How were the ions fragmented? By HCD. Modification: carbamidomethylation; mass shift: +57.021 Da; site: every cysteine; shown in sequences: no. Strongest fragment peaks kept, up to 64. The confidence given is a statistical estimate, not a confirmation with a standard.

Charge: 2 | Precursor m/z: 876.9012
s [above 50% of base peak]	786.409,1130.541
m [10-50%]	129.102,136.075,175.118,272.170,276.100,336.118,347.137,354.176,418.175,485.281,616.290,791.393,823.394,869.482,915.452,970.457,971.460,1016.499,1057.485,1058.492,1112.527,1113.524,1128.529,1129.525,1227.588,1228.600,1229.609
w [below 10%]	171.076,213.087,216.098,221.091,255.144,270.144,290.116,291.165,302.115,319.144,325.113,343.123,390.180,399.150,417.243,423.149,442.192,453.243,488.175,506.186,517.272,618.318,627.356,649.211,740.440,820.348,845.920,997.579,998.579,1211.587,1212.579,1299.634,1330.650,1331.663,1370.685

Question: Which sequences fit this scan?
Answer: YGDSTVNTEPATSSAPR
Certainty: 99%

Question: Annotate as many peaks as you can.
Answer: 786.409 is y8, 1130.541 is y11, 1229.609 is y12, 1016.499 is y10, 915.452 is y9, 336.118 is b3, 136.075 is Y immonium, 1113.524 is y11-NH3, 175.118 is y1, 272.170 is y2, 1112.527 is y11-H2O, 517.272 is y5, 506.186 is b5-H2O, 1331.663 is y13 iso1, 221.091 is b2, 270.144 is internal-PAT, 618.318 is y6, 1330.650 is y13, 255.144 is y2-NH3, 423.149 is b4, 1212.579 is y12-NH3, 216.098 is internal-NT, 442.192 is internal-NTEP, 820.348 is b8-H2O

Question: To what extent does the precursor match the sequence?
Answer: The calculated m/z comes out at 876.9054, for an error of -4.8 ppm.

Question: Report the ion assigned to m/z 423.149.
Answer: The ion b4 gives the peak at m/z 423.149; it corresponds to the first 4 residues (YGDS), charge 1+.

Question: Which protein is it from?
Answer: Sodium/hydrogen exchanger 6 (SLC9A6, Q92581), residues 634 to 650.